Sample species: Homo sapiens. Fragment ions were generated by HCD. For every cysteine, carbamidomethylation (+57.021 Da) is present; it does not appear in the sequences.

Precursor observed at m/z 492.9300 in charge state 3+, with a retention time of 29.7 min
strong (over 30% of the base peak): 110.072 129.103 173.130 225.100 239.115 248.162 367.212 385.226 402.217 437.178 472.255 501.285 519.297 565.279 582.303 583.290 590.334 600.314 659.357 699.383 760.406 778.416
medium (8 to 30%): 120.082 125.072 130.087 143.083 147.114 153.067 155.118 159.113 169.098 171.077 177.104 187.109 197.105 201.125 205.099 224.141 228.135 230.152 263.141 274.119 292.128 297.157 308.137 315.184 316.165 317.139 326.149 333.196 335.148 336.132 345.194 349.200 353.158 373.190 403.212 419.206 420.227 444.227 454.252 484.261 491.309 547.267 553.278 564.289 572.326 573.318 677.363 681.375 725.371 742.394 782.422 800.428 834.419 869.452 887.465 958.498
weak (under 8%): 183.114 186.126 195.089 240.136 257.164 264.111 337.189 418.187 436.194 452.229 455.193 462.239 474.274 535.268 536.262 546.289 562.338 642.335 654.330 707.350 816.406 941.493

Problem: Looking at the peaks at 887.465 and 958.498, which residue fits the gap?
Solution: That is a gap of 71.033, so it matches alanine (A) (residue mass 71.037).

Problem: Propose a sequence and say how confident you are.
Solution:
- KGFSVASTVQSHTK | 0.90

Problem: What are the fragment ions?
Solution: 147.114: y(1), 248.162: y(2), 385.226: y(3), 472.255: y(4), 600.314: y(5), 699.383: y(6), 800.428: y(7), 887.465: y(8), 958.498: y(9), 186.126: b(2), 333.196: b(3), 420.227: b(4), 519.297: b(5), 590.334: b(6), 677.363: b(7), 778.416: b(8), 129.103: y(1)-18, 130.087: y(1)-17, 230.152: y(2)-18, 367.212: y(3)-18, 582.303: y(5)-18, 583.290: y(5)-17, 681.375: y(6)-18, 782.422: y(7)-18, 869.452: y(8)-18, 564.289: y(11)-17^2, 169.098: b(2)-17, 315.184: b(3)-18, 316.165: b(3)-17, 402.217: b(4)-18, 501.285: b(5)-18, 572.326: b(6)-18, 659.357: b(7)-18, 760.406: b(8)-18, 562.338: a(6), 159.113: int(SV-28), 173.130: int(TV-28), 177.104: int(GF-28), 183.114: int(TV-18), 187.109: int(SV), 197.105: int(SH-28), 201.125: int(TV), 205.099: int(GF), 225.100: int(SH), 228.135: int(VQ), 239.115: int(HT), 308.137: int(SHT-18), 326.149: int(SHT), 335.148: int(QSH-18), 353.158: int(QSH), 452.229: int(VQSH), 110.072: imm. H, 120.082: imm. F